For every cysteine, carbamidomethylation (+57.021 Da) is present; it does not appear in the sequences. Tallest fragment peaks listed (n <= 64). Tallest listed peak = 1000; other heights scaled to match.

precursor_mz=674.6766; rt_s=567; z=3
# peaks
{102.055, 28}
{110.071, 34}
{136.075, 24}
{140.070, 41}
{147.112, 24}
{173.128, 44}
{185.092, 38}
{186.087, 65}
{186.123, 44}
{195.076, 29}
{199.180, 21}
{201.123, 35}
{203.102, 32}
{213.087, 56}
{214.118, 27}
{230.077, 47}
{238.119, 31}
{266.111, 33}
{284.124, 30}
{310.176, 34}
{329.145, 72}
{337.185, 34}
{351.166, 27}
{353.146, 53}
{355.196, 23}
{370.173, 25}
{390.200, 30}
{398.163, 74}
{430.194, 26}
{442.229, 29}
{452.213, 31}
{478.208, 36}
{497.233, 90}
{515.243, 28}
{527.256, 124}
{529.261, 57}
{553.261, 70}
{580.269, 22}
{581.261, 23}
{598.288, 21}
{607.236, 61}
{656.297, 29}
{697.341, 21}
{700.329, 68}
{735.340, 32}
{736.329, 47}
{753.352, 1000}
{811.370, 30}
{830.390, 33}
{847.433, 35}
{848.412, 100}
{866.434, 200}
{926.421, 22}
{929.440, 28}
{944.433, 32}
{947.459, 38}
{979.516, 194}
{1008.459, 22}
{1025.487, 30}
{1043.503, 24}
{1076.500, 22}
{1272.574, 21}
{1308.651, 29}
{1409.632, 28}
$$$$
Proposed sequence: ETANVTVDNVLIPEHNEK
Reliability: 0.99
Calculated mass: 2021.0065 Da
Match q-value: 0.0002
Observed mass: 2021.008 Da
Order not shown by the fragments: E1-V5, T6-D8, N16-E17
Annotated peaks: y(6) (753.35) | y(7) (866.43) | y(8) (979.52) | y(4) (527.26) | y(7)-H2O (848.41) | b(5)-H2O (497.23) | b(4)-H2O (398.16) | VDN internal (329.15) | AN internal (186.09) | b(2)-H2O (213.09) | y(6)-NH3 (736.33) | DN internal (230.08) | NV-CO internal (186.12) | VT-CO internal (173.13) | VT internal (201.12) | immonium H (110.07) | b(8) (830.39) | b(9) (944.43) | y(6)-H2O (735.34) | a(2) (203.10) | b(3)-H2O (284.12) | y(3) (390.20) | b(10)-H2O (1025.49) | DNVL internal (442.23) | y(5) (656.30) | a(1) (102.06) | b(5) (515.24) | b(17)-H2O(2+) (929.44) | NV internal (214.12) | TVDN internal (430.19) | y(1) (147.11) | b(10) (1043.50) | b(9)-H2O (926.42) | b(7)-H2O (697.34) | b(6)-H2O (598.29)

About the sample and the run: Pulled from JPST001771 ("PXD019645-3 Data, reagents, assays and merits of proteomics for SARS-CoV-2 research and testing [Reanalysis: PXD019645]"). Recorded for this sample: material: cells. The protein sample was treated with trypsin for digestion. MS/MS acquired on Orbitrap Fusion Lumos.